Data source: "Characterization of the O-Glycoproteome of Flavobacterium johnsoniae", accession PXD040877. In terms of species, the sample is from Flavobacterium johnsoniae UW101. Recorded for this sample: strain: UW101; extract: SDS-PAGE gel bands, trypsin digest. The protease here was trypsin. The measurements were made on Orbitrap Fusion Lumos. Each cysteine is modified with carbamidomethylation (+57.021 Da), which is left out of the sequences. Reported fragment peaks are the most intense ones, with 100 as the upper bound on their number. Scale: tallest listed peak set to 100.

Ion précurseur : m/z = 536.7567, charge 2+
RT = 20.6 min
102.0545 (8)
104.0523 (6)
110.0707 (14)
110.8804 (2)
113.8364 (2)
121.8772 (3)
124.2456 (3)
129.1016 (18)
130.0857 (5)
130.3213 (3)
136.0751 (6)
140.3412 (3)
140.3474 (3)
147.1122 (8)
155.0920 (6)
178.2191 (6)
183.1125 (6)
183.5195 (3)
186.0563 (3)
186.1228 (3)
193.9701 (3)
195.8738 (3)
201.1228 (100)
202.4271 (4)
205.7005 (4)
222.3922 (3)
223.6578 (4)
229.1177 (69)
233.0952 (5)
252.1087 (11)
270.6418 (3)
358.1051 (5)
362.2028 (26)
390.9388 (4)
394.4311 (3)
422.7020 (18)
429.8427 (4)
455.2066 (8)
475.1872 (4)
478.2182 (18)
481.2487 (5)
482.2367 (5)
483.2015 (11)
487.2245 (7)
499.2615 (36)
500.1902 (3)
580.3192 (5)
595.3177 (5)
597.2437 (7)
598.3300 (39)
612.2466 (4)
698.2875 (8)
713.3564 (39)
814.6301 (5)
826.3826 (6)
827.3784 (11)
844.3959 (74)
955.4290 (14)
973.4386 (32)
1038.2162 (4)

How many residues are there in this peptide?
9 amino acid residues.

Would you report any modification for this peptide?
Modifications to report: none.

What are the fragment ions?
102.05	Imm-E
104.05	Imm-M
110.07	Imm-H
129.10	y1-H2O
130.09	y1-NH3
147.11	y1
201.12	a2
229.12	b2
252.11	int. HN
362.20	y3
422.70	y7++
475.19	b4
478.22	y8-H2O++
481.25	y4-H2O
482.24	y4-NH3
483.20	int. MDVH
487.22	y8++
499.26	y4
580.32	y5-H2O
598.33	y5
713.36	y6
826.38	y7-H2O
844.40	y7
955.43	y8-H2O
973.44	y8

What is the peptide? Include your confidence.
1) VEMDVHNTK | 99%

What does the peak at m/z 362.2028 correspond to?
The ion y3 accounts for m/z 362.2028: the last 3 residues (NTK), charge 1+.

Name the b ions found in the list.
b2 and b4.

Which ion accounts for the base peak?
Ion a2 is the peak at m/z 201.1228: the first 2 residues (VE), charge 1+, minus CO.

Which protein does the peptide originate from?
Efflux transporter, RND family, MFP subunit (Fjoh_4286, A5FBW7), residues 264 to 272.